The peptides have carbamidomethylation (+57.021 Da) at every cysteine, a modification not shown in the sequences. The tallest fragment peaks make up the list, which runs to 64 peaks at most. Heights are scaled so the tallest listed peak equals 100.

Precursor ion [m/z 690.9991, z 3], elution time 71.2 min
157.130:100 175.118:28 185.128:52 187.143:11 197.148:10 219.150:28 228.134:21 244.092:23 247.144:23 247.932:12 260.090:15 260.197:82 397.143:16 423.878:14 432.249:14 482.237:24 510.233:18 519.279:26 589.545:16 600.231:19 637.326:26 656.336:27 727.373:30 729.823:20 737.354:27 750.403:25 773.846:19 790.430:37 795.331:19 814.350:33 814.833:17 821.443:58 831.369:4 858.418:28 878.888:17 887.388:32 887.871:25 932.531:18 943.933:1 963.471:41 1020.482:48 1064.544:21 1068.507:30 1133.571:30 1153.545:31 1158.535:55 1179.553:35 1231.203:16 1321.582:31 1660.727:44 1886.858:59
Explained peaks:
  260.197 y2 +LK
  432.249 y4 +GD
  519.279 y5 +S
  656.336 y6 +H
  727.373 y7 +A
  858.418 y8 +M
  1158.535 y10 +YH
  729.823 y12++ +HY
  887.388 y15++ +NNS
  1886.858 y16 +L
  943.933 y16++
  185.128 b2 +AL
  878.888 y15-NH3++
  260.090 internal SGD
Call: ALLNNSHYYHMAHSGDLK, probability 99%
Elemental formula: C91H135N27O27S
Theoretical neutral mass: 2069.9741 Da
Error: +0.6 ppm
Intensity explained: 31%
Bonds covered: 10 of 17
Measured neutral mass: 2069.975 Da

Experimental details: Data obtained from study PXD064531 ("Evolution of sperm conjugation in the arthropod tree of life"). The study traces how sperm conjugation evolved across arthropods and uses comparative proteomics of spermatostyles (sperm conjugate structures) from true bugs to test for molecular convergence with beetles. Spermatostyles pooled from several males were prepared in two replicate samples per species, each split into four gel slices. Experimental condition: organism: Cuerna striata; material: spermatostyles (pooled from several males); extract: SDS-PAGE gel slice, in-gel tryptic digest; fraction: gel slice 3. The digestion used trypsin. The data come from Orbitrap Fusion Lumos.